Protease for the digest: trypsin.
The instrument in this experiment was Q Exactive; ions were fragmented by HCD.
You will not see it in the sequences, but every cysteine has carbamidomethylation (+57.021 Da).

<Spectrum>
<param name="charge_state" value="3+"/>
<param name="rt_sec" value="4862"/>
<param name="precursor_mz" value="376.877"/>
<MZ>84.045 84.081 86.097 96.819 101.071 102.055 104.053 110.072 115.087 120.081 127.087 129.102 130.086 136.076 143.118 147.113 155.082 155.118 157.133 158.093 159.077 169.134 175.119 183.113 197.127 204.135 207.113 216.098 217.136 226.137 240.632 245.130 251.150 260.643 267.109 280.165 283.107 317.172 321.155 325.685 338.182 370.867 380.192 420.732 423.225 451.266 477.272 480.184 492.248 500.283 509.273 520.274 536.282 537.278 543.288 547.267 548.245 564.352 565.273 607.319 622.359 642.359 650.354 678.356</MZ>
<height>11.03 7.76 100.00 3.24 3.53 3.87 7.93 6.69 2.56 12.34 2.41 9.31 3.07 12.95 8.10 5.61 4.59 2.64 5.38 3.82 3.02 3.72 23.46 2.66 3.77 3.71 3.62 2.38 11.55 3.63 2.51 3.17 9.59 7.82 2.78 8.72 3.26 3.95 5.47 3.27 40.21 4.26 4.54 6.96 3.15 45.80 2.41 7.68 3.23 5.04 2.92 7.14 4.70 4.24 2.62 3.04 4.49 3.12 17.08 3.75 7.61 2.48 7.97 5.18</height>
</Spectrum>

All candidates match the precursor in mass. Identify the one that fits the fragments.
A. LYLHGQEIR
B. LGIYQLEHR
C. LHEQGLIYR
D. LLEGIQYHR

C - LHEQGLIYR.

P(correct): 99%
Peak annotations: 86.097: imm(L/I), 451.266: y3, 338.182: y2, 175.119: y1, 565.273: b5, 136.076: imm(Y), 84.045: imm(E-H2O), 251.150: b2, 110.072: imm(H), 321.155: y2-NH3, 678.356: b6, 380.192: b3, 548.245: b5-NH3, 537.278: a5, 102.055: imm(E), 158.093: y1-NH3, 226.137: y3^2, 101.071: imm(Q), 564.352: y4, 547.267: b5-H2O, 267.109: int(HE)